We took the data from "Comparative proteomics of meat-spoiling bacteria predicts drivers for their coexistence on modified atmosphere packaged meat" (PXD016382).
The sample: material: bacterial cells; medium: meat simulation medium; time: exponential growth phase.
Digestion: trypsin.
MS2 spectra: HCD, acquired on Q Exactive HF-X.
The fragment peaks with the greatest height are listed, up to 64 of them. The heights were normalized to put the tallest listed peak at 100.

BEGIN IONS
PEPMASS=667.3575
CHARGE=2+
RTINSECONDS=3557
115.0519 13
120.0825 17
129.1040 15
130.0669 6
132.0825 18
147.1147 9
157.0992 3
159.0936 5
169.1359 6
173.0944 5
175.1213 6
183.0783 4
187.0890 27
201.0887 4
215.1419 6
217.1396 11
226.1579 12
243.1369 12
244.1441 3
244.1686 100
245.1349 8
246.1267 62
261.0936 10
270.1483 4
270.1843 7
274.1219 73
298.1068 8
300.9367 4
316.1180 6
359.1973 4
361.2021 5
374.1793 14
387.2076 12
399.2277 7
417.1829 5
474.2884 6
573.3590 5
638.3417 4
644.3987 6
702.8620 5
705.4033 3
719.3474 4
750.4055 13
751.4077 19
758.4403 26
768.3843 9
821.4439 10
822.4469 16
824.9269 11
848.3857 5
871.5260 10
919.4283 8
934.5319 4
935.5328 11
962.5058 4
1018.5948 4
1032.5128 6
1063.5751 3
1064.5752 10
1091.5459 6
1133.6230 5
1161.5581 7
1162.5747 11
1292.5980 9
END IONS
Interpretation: EADFINAVIWR
Est. probability: 0.99
Modifications: none
Chemical formula: C62H92N16O17
Monoisotopic mass: 1332.6826 Da
Mass error: +13.3 ppm
Bonds covered: 9 of 10
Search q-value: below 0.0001
Neutral mass: 1332.700 Da
Order not fixed by the main ion series: E1-A2
Ions assigned: {"175.1213": "y1", "361.2021": "y2", "474.2884": "y3", "573.3590": "y4", "644.3987": "y5", "758.4403": "y6", "871.5260": "y7", "1018.5948": "y8", "1133.6230": "y9", "201.0887": "b2", "316.1180": "b3", "183.0783": "b2-H2O", "298.1068": "b3-H2O", "173.0944": "a2", "120.0825": "immonium F", "159.0936": "immonium W"}